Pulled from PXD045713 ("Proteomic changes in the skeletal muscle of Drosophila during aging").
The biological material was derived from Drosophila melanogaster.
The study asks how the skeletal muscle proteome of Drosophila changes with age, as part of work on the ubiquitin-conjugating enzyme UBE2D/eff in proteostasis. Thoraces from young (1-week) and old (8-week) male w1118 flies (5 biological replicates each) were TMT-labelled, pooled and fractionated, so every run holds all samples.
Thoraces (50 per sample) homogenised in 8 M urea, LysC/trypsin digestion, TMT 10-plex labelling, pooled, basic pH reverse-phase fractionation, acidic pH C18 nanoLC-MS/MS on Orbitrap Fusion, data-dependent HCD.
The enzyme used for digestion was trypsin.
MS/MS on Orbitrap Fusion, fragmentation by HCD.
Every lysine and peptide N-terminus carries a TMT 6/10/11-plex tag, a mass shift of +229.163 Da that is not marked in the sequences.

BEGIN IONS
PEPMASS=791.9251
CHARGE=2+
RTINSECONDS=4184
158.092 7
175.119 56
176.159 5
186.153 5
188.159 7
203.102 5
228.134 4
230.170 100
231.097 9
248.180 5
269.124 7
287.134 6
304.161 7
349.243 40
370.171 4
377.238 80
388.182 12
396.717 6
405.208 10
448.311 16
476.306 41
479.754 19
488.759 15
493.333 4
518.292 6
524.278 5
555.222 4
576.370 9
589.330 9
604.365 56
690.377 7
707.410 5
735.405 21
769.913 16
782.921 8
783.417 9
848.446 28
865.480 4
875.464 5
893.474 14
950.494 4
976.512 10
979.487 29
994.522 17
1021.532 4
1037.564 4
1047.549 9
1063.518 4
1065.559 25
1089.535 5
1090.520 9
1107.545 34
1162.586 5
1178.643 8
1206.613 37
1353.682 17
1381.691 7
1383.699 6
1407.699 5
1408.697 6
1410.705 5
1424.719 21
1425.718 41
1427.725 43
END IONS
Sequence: FVQMGTTAITER (confidence 0.99)
PTMs: only the fixed ones | Error: -2.0 ppm | Bonds covered: 10 of 11 | From protein: Probable cytochrome P450 6a20 (Cyp6a20, Q9V773) | Residues: 205-216 | Organism: Drosophila melanogaster | Precursor neutral mass: 1581.836 Da
Ions assigned:
ion	m/z
y(1)-NH3	158.092
y(1)	175.119
internal TT	203.102
internal VQ	228.134
intact tag	230.170
internal TE	231.097
y(2)-NH3	287.134
y(2)	304.161
a(1)	349.243
b(1)	377.238
y(3)-NH3	388.182
y(3)	405.208
a(2)	448.311
b(2)	476.306
y(4)	518.292
a(3)	576.370
y(5)	589.330
b(3)	604.365
y(6)	690.377
a(4)	707.410
b(4)	735.405
precursor-H2O²⁺	782.921
precursor-NH3²⁺	783.417
y(8)	848.446
a(6)	865.480
b(6)-H2O	875.464
b(6)	893.474
b(7)-H2O	976.512
y(9)	979.487
b(7)	994.522
a(8)	1037.564
b(8)-H2O	1047.549
b(8)	1065.559
y(10)-H2O	1089.535
y(10)-NH3	1090.520
y(10)	1107.545
b(9)	1178.643
y(11)	1206.613